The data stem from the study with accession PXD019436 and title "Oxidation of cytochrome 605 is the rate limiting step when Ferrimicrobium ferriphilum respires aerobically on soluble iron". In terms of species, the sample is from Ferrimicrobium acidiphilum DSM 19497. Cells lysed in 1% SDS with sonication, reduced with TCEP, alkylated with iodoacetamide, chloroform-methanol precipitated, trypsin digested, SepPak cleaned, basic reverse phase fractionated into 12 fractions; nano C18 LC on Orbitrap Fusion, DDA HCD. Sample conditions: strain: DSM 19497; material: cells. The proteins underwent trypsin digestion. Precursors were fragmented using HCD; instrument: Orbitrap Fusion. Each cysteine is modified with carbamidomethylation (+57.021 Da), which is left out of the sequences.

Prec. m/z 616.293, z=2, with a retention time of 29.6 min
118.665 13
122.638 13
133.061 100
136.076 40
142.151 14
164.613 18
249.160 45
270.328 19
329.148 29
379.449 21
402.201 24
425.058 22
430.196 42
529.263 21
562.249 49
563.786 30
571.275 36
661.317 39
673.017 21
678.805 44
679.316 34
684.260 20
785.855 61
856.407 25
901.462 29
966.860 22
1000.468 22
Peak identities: 133.061 is y1 +N; 562.249 is y6; 661.317 is y7 +V; 329.148 is b3 +VND; 571.275 is b5 +LE; 856.407 is b8 +VGE; 1000.468 is b10 +SG
Interpretation: VNDLEVGESGVN
Reliability: secure
Molecular formula: C50H82N14O22
Calculated mass: 1230.5728 Da
Matched intensity: 35%
Cleavages seen: 6 of 11
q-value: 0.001
Precursor neutral mass: 1230.571 Da
Peptide ends: one end was not made by the enzyme
Residues whose order the peaks leave open: V1-D3, L4-E5, G7-E8, S9-G10